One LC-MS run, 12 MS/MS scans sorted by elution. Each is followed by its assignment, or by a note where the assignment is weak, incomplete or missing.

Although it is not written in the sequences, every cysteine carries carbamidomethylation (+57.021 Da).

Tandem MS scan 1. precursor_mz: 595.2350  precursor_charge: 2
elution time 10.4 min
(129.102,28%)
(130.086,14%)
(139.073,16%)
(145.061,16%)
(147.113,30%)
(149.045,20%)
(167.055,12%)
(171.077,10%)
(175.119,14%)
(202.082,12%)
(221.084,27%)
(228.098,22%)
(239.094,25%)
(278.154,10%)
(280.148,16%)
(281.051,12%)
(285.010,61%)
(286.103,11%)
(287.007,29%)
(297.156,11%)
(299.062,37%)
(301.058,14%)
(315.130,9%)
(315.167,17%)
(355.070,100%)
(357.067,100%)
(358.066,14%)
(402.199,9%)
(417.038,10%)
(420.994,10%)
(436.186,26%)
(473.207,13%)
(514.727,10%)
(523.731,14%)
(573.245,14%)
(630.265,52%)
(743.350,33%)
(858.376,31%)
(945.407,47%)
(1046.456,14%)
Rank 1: M(+15.99)NNTENCYK, 60%
Peak annotations:
m/z 147.11: y1+
m/z 129.10: y1-H2O+
m/z 130.09: y1-NH3+

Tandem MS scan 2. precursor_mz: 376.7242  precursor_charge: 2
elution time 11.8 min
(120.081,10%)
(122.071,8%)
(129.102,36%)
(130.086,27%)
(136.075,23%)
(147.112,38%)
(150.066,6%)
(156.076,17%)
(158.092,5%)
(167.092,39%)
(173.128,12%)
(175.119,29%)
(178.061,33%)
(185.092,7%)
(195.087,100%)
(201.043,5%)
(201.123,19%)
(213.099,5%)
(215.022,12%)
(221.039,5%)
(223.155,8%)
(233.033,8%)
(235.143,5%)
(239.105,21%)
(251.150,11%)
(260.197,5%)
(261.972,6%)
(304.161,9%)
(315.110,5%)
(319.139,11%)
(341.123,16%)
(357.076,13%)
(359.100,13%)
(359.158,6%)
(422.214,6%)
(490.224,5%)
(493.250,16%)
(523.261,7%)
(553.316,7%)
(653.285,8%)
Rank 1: HLGNAIK, 95%
Peak annotations:
m/z 147.11: y1+
m/z 260.20: y2+
m/z 251.15: b2+
m/z 422.21: b4+
m/z 493.25: b5+
m/z 129.10: y1-H2O+
m/z 130.09: y1-NH3+
m/z 223.16: a2+

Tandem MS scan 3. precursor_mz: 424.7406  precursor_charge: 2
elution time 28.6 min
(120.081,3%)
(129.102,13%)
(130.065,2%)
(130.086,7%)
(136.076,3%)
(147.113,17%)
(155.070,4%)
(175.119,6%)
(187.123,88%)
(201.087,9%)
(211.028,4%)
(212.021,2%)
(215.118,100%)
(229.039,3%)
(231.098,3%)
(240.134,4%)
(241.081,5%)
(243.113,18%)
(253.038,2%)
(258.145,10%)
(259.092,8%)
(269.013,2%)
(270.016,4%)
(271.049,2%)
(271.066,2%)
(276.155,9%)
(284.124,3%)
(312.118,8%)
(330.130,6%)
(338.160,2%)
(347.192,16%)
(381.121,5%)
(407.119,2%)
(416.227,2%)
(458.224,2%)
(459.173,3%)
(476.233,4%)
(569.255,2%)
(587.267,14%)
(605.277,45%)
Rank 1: RAFEGIR, 40%
Peak annotations:
m/z 175.12: y1+
m/z 416.23: precursor-NH3++
m/z 120.08: F immonium

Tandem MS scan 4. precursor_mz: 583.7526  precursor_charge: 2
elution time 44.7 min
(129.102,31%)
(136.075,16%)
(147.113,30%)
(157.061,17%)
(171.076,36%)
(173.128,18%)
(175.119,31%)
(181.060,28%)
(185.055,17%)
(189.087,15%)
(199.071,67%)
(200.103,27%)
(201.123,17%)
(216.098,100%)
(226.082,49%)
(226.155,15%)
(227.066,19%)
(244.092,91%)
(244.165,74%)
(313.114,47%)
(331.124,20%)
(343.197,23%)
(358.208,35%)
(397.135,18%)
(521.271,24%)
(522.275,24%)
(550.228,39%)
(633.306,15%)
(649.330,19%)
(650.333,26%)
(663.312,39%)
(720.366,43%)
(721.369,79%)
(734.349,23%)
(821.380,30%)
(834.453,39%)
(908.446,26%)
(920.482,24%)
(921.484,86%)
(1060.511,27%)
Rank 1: ESESALMEDR, 99%
Peak annotations:
m/z 175.12: y1+
m/z 550.23: y4+
m/z 663.31: y5+
m/z 734.35: y6+
m/z 821.38: y7+
m/z 199.07: b2-H2O+
m/z 189.09: a2+
Probably mixed in: NESLAQYNPK/2 at m/z 582.29, with y1+ 147.11, b2+ 244.09, y2+ 244.17, b3+ 331.12, y3+ 358.21, y4+ 521.27, y5+ 649.33, y6+ 720.37, y8+ 920.48

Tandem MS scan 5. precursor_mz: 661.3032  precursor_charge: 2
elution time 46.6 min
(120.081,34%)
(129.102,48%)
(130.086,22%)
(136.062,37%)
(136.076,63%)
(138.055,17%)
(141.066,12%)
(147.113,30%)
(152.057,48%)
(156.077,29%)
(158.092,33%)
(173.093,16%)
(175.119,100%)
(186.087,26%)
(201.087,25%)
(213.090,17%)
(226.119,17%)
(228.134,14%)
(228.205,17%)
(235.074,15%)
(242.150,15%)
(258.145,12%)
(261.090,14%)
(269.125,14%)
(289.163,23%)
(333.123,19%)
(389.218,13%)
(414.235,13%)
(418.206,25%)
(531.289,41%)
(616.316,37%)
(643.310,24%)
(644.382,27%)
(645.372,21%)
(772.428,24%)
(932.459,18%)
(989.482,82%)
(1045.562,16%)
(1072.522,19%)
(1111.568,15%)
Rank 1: NAM(+15.99)GCQILENR, 99%
Peak annotations:
m/z 175.12: y1+
m/z 289.16: y2+
m/z 418.21: y3+
m/z 531.29: y4+
m/z 772.43: y6+
m/z 932.46: y7+
m/z 989.48: y8+
m/z 186.09: b2+
m/z 333.12: b3+
m/z 1072.52: y9-CH4SO+
m/z 269.13: b3-CH4SO+
m/z 158.09: a2+

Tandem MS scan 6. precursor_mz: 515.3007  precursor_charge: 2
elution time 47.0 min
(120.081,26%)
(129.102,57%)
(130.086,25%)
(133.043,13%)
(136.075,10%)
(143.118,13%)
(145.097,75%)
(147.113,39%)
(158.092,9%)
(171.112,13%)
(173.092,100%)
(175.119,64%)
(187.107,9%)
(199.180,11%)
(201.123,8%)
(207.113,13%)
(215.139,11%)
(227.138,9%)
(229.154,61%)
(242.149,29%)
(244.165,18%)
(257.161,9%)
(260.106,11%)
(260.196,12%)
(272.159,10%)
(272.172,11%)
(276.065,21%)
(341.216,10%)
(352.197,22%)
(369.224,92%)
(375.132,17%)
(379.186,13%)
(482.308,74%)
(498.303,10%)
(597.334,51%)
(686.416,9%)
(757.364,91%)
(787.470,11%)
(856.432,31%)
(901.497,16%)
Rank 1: KDIQDGLLK, 90%
Peak annotations:
m/z 147.11: y1+
m/z 260.20: y2+
m/z 901.50: y8+
m/z 129.10: y1-H2O+
m/z 130.09: y1-NH3+
Probably mixed in: TAVCDIPPR/2 at m/z 514.76, with b2+ 173.09, y1+ 175.12, b3+ 272.16, y2+ 272.17, y3+ 369.22, y4+ 482.31, y5+ 597.33, y6+ 757.36, y7+ 856.43

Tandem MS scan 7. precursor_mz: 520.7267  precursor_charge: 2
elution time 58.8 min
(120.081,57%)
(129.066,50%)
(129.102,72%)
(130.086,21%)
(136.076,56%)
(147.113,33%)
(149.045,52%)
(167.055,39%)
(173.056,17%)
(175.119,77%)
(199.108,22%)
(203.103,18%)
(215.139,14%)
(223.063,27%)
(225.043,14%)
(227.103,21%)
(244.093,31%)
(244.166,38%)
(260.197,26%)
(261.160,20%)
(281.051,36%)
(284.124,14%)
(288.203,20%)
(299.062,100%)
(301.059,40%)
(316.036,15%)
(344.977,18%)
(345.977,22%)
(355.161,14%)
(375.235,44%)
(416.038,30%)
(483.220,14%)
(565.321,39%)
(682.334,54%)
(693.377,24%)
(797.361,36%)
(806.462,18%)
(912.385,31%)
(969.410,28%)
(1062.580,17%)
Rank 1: AGDDCFSLR, 99%
Peak annotations:
m/z 175.12: y1+
m/z 288.20: y2+
m/z 375.24: y3+
m/z 682.33: y5+
m/z 797.36: y6+
m/z 912.39: y7+
m/z 969.41: y8+
m/z 129.07: b2+
m/z 244.09: b3+
m/z 120.08: F immonium
Probably mixed in: DGVPEGAQLQGPVHR/3 at m/z 520.60, with b2+ 173.06, y5+ 565.32, y6+ 693.38, y7+ 806.46, y10+ 1062.58

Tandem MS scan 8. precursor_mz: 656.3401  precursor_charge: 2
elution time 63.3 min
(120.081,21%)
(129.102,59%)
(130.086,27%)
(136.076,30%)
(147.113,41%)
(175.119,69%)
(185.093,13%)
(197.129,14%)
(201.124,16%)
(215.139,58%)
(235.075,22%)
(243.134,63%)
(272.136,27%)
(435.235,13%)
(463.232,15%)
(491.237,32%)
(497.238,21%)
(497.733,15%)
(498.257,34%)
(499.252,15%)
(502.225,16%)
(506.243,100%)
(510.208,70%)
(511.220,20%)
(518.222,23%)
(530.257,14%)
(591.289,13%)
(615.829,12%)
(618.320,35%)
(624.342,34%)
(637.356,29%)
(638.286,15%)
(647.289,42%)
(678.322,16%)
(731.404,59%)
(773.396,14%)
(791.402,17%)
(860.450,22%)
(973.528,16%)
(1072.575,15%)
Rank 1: (-17.03)-QLTHQSIINM(+15.99)K, 90%
Peak annotations:
m/z 147.11: y1+
m/z 463.23: b4+
m/z 591.29: b5+
m/z 678.32: b6+
m/z 791.40: b7+
m/z 129.10: y1-H2O+
m/z 130.09: y1-NH3+
m/z 773.40: b7-H2O+
m/z 197.13: a2+
m/z 435.24: a4+
m/z 624.34: precursor-CH4SO++

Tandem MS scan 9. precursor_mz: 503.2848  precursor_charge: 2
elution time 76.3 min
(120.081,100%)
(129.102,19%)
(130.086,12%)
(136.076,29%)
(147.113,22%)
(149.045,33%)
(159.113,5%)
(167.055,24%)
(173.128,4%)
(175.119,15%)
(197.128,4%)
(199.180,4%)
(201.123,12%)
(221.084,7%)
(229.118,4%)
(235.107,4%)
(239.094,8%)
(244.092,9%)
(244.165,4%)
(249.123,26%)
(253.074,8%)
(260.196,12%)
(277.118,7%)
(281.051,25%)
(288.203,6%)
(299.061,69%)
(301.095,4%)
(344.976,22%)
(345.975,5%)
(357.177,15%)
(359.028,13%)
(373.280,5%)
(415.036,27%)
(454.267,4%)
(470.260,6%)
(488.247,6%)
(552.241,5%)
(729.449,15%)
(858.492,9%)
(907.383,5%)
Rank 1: FENEIILK, 98%
Peak annotations:
m/z 147.11: y1+
m/z 260.20: y2+
m/z 373.28: y3+
m/z 729.45: y6+
m/z 858.49: y7+
m/z 277.12: b2+
m/z 129.10: y1-H2O+
m/z 130.09: y1-NH3+
m/z 249.12: a2+
m/z 357.18: internal NEI
m/z 470.26: internal NEII
m/z 120.08: F immonium

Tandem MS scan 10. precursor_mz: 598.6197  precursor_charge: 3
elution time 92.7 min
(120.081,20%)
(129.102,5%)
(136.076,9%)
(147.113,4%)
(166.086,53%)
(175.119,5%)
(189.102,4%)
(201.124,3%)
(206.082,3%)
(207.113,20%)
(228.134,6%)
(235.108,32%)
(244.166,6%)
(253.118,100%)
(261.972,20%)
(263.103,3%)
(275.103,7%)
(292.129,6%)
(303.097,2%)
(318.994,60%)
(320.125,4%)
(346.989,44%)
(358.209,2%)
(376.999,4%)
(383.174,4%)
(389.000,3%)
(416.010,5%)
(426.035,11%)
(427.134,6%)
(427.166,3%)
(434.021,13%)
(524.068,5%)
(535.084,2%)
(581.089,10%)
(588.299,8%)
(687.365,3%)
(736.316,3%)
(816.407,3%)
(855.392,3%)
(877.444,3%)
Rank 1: YADGTIDIEEVTENPK, 99%
Peak annotations:
m/z 147.11: y1+
m/z 244.17: y2+
m/z 358.21: y3+
m/z 588.30: y5+
m/z 687.37: y6+
m/z 816.41: y7+
m/z 235.11: b2+
m/z 736.32: b7+
m/z 129.10: y1-H2O+
m/z 207.11: a2+
m/z 136.08: Y immonium

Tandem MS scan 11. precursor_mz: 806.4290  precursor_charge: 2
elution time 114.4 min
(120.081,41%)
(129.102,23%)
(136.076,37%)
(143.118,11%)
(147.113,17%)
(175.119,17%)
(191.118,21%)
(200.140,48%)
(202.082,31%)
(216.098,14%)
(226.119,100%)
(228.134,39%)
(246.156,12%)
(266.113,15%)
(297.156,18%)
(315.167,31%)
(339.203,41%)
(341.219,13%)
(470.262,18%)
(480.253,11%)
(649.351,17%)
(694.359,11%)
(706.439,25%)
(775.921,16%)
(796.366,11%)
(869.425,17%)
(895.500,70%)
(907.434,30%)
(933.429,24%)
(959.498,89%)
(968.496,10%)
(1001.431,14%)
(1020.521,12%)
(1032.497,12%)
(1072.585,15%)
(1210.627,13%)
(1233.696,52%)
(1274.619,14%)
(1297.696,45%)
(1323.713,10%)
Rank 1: NSLPQIPM(+15.99)LNLEAR, 90%
Peak annotations:
m/z 175.12: y1+
m/z 246.16: y2+
m/z 959.50: y8+
m/z 480.25: y8++
m/z 1072.59: y9+
m/z 1297.70: y11+
m/z 649.35: y11++
m/z 202.08: b2+
m/z 315.17: b3+
m/z 895.50: y8-CH4SO+
m/z 1233.70: y11-CH4SO+
m/z 297.16: b3-H2O+
m/z 339.20: internal LPQ
m/z 341.22: internal LNL
m/z 470.26: internal LNLE

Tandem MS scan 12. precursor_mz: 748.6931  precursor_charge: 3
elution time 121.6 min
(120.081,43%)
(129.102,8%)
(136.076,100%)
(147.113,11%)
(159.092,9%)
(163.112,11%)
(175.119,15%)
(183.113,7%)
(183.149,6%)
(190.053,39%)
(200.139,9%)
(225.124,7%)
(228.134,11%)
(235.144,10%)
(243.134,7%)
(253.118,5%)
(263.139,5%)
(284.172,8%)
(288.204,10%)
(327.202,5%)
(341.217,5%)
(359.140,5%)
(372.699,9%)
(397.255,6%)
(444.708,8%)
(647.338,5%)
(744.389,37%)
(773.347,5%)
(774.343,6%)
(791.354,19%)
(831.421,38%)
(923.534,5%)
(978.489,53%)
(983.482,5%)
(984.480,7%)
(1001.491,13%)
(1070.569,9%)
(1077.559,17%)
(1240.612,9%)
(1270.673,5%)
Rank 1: (+42.01)-M(+15.99)DDQQALNSIM(+15.99)QDLAVLHK, 90%
Peak annotations:
m/z 147.11: y1+
m/z 284.17: y2+
m/z 397.26: y3+
m/z 923.53: y8+
m/z 1070.57: y9+
m/z 1270.67: y11+
m/z 647.34: y17+++
m/z 190.05: b1+
m/z 129.10: y1-H2O+

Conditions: The sample originates from Homo sapiens. Cell lysates (1 mg protein) enriched on multiplexed kinase inhibitor beads, eluted, reduced/alkylated, trypsin digested, C18 desalted; 120-min C18 nanoLC gradient, Orbitrap DDA (HCD, 20 dependent scans). Conditions of this sample: strain: MOLM-14; material: cells; genotype: NRAS G12C; extract: multiplexed kinase inhibitor bead enrichment. Peptides were produced with trypsin as the protease. How were the spectra acquired? On Q Exactive HF, using HCD.